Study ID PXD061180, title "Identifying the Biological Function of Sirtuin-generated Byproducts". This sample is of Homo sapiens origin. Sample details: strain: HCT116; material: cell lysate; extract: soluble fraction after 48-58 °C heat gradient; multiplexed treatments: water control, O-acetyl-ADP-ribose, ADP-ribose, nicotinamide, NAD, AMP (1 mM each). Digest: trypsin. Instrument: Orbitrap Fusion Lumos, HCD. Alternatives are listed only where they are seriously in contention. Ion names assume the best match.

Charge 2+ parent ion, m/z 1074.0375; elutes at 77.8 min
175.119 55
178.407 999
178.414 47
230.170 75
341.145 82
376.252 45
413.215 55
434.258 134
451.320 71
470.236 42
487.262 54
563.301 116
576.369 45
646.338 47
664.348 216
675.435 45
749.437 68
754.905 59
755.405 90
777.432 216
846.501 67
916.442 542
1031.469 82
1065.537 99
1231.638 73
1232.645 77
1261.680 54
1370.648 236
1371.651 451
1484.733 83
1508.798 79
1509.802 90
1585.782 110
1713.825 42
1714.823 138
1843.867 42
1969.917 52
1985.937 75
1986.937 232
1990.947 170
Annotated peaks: y1 +R = 175.119, y5 = 487.262, y8 +GWW = 916.442, y9 +D = 1031.469, y12 +PLE = 1370.648, y15 +ETL = 1713.825, b1 +[+304.2071]-E = 434.258, b2 +E = 563.301, b3 +T = 664.348, b4 +L = 777.432, b8 = 1231.638, y4-NH3 = 413.215, y5-NH3 = 470.236, b3-H2O = 646.338, a4 = 749.437, parent-NH3++ = 1065.537, b8 13C = 1232.645
Proposed peptides: {"[+304.2071]-EETLPLEDGWWGPGTR": "very high, 99%"}
PTMs: a TMTpro tag on the N-terminus | Matched intensity: 40% | Bond coverage: 8 of 15 | Protein's organism: Homo sapiens | Observed mass: 2146.060 Da | Stretches of unproven order: P5-E7, G9-W11, G12-T15